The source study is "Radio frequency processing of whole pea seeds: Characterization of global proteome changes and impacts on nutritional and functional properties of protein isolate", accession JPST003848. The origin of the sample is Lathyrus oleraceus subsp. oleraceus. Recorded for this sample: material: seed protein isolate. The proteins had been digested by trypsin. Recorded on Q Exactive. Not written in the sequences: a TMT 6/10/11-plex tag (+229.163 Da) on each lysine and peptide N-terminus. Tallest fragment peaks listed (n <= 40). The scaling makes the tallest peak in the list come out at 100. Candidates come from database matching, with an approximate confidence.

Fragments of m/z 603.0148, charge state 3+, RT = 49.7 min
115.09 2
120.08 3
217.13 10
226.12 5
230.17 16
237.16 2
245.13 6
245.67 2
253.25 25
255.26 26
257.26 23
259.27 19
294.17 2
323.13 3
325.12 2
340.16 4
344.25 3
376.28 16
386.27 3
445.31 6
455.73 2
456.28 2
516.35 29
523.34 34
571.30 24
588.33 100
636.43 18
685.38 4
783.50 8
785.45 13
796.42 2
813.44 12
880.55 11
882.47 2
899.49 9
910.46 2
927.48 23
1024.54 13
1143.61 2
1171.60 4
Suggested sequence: RSDPQNPFIFK
Reliability: very strong, 99%
Mods: only the fixed ones; Error: +1.8 ppm; Matched intensity: 72%; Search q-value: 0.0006; Observed mass: 1806.023 Da; Termini: one end was not made by the enzyme
Fragment matches:
ion	m/z
y1	376.28
y2	523.34
y3	636.43
y4	783.50
y5	880.55
b1	386.27
b2^2	237.16
b3	588.33
b4	685.38
b5	813.44
b6	927.48
b7	1024.54
b8	1171.60
b2-NH3	456.28
b3-NH3	571.30
b5-NH3	796.42
b6-NH3	910.46
b6-NH3^2	455.73
a2	445.31
a5	785.45
a6	899.49
a8	1143.61
PF-CO internal	217.13
PQ internal	226.12
PF internal	245.13
PQN internal	340.16
imm. F	120.08
whole tag	230.17